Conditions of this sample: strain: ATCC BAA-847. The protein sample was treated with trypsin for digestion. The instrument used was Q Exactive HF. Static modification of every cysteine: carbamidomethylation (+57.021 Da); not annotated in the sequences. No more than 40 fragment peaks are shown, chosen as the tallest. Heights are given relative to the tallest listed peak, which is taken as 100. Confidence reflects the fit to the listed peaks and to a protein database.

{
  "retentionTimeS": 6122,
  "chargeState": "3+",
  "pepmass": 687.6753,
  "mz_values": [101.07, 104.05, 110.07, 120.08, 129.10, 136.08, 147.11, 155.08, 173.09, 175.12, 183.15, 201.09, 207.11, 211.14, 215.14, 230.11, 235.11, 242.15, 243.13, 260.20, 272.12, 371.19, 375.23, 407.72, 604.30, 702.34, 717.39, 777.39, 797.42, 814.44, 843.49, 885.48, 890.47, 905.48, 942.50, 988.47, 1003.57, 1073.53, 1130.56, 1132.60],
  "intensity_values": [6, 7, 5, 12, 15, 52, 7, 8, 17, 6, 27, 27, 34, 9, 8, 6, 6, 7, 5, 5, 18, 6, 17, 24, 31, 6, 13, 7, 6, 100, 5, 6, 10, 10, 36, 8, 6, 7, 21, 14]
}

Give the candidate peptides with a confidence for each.
AEAYGPITQGMGAPINDLSR, 99%

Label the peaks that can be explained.
mz,ion
814.44,y7
136.08,Y immonium
942.50,y9
207.11,AY-CO internal
604.30,y5
201.09,b2
183.15,PI-CO internal
407.72,y7 2+
1130.56,y11
272.12,b3
173.09,a2
375.23,y3
717.39,y6
211.14,PI internal
155.08,GP internal
988.47,b10
215.14,IT internal
104.05,M immonium
1073.53,y10
175.12,y1
230.11,TQ internal
235.11,AY internal
101.07,Q immonium
702.34,b7
885.48,y8
797.42,y7-NH3
Another precursor seems to contribute: LQEIITQMIER (2+, m/z 687.38): b2 242.15, b3 371.19, y6 777.39, y7 890.47, y8 1003.57, y9 1132.60